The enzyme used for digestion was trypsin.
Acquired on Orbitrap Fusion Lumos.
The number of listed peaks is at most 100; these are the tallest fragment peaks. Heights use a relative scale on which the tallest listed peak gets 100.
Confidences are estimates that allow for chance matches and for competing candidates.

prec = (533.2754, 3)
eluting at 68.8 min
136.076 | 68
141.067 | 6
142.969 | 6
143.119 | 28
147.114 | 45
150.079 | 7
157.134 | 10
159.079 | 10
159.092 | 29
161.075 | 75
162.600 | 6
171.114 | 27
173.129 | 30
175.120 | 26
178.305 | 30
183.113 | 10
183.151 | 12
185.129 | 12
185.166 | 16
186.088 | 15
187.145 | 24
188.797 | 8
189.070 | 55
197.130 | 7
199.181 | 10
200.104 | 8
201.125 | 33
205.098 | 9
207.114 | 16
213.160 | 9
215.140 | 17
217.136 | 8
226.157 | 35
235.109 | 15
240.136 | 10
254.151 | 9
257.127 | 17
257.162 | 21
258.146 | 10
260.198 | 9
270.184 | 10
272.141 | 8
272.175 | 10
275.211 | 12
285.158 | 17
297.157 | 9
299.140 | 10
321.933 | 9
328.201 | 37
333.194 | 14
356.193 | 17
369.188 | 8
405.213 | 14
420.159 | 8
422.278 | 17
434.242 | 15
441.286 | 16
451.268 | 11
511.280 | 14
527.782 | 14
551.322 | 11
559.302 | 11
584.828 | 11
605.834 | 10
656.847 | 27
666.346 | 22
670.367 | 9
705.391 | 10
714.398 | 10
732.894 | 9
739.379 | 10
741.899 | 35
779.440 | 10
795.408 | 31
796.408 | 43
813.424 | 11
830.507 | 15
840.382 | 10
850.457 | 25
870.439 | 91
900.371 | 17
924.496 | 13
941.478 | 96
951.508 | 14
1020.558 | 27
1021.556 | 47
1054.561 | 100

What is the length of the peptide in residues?
It contains 16 residues.

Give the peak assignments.
* 1054.561 = y9
* 941.478 = y8
* 870.439 = y7
* 161.075 = a2
* 189.070 = b2
* 147.114 = y1
* 795.408 = y6-H2O
* 666.346 = y5
* 285.158 = int(GAGV)
* 257.127 = int(AGAG)
* 422.278 = y3
* 186.088 = int(GAG)
* 405.213 = int(EFK)
* 527.782 = y9++
* 275.211 = y2
* 551.322 = y4
* 813.424 = y6
* 605.834 = y11++
* 270.184 = int(GVL)
* 200.104 = int(AGA)

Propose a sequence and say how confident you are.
{"GMAGAGVLAGFDEFKK": "99%"}

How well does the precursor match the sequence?
Theoretical m/z = 533.2729, thus error = +4.6 ppm.